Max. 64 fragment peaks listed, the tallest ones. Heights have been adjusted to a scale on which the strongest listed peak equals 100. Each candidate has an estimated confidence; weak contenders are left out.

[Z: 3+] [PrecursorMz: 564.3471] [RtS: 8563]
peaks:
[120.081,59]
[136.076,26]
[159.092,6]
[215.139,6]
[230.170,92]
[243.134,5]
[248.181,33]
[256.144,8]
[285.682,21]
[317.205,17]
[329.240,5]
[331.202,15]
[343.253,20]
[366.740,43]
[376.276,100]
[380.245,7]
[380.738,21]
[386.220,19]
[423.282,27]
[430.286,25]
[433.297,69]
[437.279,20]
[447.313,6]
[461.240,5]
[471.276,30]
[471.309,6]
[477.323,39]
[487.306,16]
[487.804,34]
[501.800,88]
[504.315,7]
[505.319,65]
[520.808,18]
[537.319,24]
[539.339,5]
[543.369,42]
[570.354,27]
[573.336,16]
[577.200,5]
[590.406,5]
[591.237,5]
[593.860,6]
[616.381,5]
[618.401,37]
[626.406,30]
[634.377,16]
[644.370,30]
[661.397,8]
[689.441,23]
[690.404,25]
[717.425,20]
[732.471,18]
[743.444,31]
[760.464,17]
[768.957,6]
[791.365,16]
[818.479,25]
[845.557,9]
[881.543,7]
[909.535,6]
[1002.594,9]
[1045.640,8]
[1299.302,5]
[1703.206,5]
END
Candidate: [TMT6plex]-RFGAVLEALEK[TMT6plex] - very high
PTMs: a TMT 6/10/11-plex tag on the N-terminus and a TMT 6/10/11-plex tag on K11
Molecular formula: C72[13C]8H133N17[15N]2O20
Theoretical neutral mass: 1690.0183 Da
Error: +0.7 ppm
Bond coverage: 7 of 10
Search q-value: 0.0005
Organism: Homo sapiens
Neutral mass: 1690.019 Da
Interpreted peaks:
376.276: y1
505.319: y2
618.401: y3
689.441: y4
818.479: y5
661.397: b4
331.202: b4^2+
760.464: b5
380.738: b5^2+
437.279: b6^2+
1002.594: b7
501.800: b7^2+
537.319: b8^2+
593.860: b9^2+
487.306: y2-H2O
573.336: b3-NH3
644.370: b4-NH3
743.444: b5-NH3
732.471: a5
215.139: int(LE-CO)
243.134: int(LE)
120.081: F immonium
230.170: cleaved tag

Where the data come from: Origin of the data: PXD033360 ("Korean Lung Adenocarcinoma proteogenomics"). The sample is from Homo sapiens. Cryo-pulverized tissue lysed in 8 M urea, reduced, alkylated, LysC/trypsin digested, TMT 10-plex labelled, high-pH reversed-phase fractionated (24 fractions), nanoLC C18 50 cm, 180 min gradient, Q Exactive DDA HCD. Conditions of this sample: material: lung tissue; clinical group: never-smoker lung adenocarcinoma without EGFR or ALK alteration; extract: tryptic peptides, high-pH reversed-phase fraction, global proteome; fraction: 12. The peptides result from digestion with trypsin. MS instrument: Q Exactive | fragmentation: HCD.